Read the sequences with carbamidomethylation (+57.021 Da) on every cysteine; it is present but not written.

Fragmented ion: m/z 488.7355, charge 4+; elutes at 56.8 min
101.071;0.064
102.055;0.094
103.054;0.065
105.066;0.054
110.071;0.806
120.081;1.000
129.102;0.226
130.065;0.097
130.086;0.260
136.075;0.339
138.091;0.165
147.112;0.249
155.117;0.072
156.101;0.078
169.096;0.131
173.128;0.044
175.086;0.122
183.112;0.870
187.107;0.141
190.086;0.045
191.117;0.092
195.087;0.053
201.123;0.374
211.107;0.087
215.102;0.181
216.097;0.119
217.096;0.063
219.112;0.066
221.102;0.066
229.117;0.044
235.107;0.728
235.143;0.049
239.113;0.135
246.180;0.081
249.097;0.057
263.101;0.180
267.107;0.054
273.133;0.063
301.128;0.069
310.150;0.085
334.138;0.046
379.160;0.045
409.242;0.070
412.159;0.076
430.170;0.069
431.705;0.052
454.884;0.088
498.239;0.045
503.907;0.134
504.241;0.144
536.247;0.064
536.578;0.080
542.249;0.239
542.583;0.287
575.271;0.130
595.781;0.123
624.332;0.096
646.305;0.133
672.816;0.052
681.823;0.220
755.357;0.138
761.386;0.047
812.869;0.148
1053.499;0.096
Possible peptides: {"EVVDFATHYEHSQYVK": "99%"}
Mods: none
Calculated monoisotopic mass: 1950.9112 Da
Precursor error: +0.9 ppm
Explained intensity: 79%
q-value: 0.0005
Protein match: Mitochondrial glycoprotein (Bma-cri-3, A0A4E9F3S9)
Protein's organism: Brugia malayi
Measured neutral mass: 1950.913 Da
Order not fixed by the main ion series: E1-V2, Y9-E10, S12-Q13
Ion assignments:
- immonium Q, 101.07
- a1, 102.06
- immonium H, 110.07
- immonium F, 120.08
- y1-H2O, 129.10
- y1-NH3, 130.09
- immonium Y, 136.08
- y1, 147.11
- int VD-CO, 187.11
- int FA-CO, 191.12
- a2, 201.12
- b2-H2O, 211.11
- int VD, 215.10
- int SQ, 216.10
- int FA, 219.11
- int TH-H2O, 221.10
- b2, 229.12
- int DF-CO, 235.11
- int TH, 239.11
- y2, 246.18
- int EH-H2O, 249.10
- int DF, 263.10
- int EH, 267.11
- int HY-CO, 273.13
- int HY, 301.13
- int ATH, 310.15
- int DFA, 334.14
- int SQY, 379.16
- y3, 409.24
- int HYE-H2O, 412.16
- int HYE, 430.17
- y14 4+, 431.71
- y11 3+, 454.88
- y12 3+, 503.91
- y12 3+ 13C, 504.24
- y13 3+, 542.25
- y13 3+ 13C, 542.58
- y14 3+, 575.27
- y9 2+, 595.78
- y5, 624.33
- y10 2+, 646.31
- y11-H2O 2+, 672.82
- y11 2+, 681.82
- y12 2+, 755.36
- y6, 761.39
- y13 2+, 812.87
- y8, 1053.50

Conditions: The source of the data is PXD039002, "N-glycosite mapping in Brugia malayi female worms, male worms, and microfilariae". The sample was sourced from Brugia malayi. Sample conditions: material: microfilariae; time: microfilariae; treatment: PNGase F deglycosylation in 18O water; extract: total tryptic peptides (no enrichment). The protease here was trypsin. Instrument and fragmentation method: Q Exactive, HCD.